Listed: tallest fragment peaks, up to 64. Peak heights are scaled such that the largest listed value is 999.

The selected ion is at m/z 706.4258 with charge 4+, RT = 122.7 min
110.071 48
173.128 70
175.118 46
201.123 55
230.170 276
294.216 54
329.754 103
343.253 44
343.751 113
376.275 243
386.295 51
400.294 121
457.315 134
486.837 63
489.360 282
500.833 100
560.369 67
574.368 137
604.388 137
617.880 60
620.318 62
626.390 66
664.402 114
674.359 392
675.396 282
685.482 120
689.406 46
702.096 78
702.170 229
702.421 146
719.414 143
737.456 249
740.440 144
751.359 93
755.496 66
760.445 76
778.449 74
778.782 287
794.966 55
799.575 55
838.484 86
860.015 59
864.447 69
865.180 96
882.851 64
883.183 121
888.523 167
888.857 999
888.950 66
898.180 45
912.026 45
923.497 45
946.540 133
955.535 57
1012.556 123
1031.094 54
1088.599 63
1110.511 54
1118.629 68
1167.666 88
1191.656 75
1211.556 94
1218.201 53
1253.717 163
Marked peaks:
y1 +K[TMT6plex]	376.275
y2 +L	489.360
y3 +D	604.388
y4 +D	719.414
y6 +NI	946.540
y9 2+ +GLK[TMT6plex]	737.456
y10 2+ +D	794.966
y11 2+ +S	838.484
y12 2+ +F	912.026
y13 2+ +S	955.535
y14 2+ +N	1012.556
y16 2+ +VL	1118.629
b1 2+ +[TMT6plex]-K[TMT6plex]	294.216
b2 2+ +V	343.751
b3 +L	799.575
b3 2+	400.294
b4 2+ +N	457.315
b5 2+ +S	500.833
b6 2+ +F	574.368
b7 2+ +S	617.880
b8 2+ +D	675.396
b10 2+ +GL	760.445
b11 3+ +K[TMT6plex]	626.390
b12 3+ +N	664.402
b13 3+ +I	702.096
b14 3+ +D	740.440
b15 2+ +D	1167.666
b15 3+	778.782
precursor-NH3 4+	702.170
whole tag	230.170
precursor-NH3 4+ M+1	702.421
ID: [TMT6plex]-K[TMT6plex]VLNSFSDGLK[TMT6plex]NIDDLK[TMT6plex]
Estimated confidence: firm
Monoisotopic mass: 2821.6725 Da
Precursor error: +0.6 ppm
Cleavages seen: 15 of 16
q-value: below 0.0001

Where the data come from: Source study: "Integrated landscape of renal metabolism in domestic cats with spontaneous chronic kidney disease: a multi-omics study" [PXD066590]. The sample analysed here came from Felis catus. For digestion, trypsin was used. Instrument used: Orbitrap Fusion Lumos.